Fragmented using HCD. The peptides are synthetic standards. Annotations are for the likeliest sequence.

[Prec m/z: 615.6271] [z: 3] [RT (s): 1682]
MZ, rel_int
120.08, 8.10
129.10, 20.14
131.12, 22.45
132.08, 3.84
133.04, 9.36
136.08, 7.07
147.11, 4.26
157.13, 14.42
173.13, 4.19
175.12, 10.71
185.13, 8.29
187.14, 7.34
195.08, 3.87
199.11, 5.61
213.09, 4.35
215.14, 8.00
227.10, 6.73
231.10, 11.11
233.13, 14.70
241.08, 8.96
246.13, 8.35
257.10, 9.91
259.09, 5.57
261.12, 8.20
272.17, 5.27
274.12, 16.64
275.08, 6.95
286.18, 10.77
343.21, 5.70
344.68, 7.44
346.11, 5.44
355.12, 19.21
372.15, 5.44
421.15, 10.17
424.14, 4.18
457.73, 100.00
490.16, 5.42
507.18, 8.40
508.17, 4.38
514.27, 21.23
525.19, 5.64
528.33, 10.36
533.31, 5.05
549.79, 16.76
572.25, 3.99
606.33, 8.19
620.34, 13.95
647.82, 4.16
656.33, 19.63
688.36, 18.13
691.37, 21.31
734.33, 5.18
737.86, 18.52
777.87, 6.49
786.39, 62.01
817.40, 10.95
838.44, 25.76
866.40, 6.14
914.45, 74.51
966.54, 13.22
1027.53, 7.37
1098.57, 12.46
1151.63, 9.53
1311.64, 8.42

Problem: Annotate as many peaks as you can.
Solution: y1 +R (175.12) | y5 (533.31) | y6 +S (620.34) | y7 +A (691.37) | y8 +F (838.44) | y9 +K (966.54) | y11 +GQ (1151.63) | y12 +C[Carbamidomethyl] (1311.64) | y12(2+) (656.33) | y13(2+) +Y (737.86) | y14(2+) +P (786.39) | y15(2+) +C[Carbamidomethyl] (866.40) | b2 +IC[Carbamidomethyl] (274.12) | y12-17(2+) (647.82) | y14-17(2+) (777.87) | a2 (246.13) | internal C[Carbamidomethyl]PY (421.15) | internal PYC[Carbamidomethyl]GQK (734.33) | imm F (120.08) | imm C(cam) (133.04) | imm Y (136.08)

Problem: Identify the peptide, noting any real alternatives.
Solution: IC[Carbamidomethyl]PYC[Carbamidomethyl]GQKFASSGTLR (prob. 0.90)
Probable co-eluting peptide: EENC[Carbamidomethyl]TIALPEC[Carbamidomethyl]GKAPR (3+), giving b2 (259.09) | y2 (272.17) | y3 (343.21) | y5 (528.33) | y6 (688.36) | y7 (817.40) | y8 (914.45) | y9 (1027.53) | y10 (1098.57)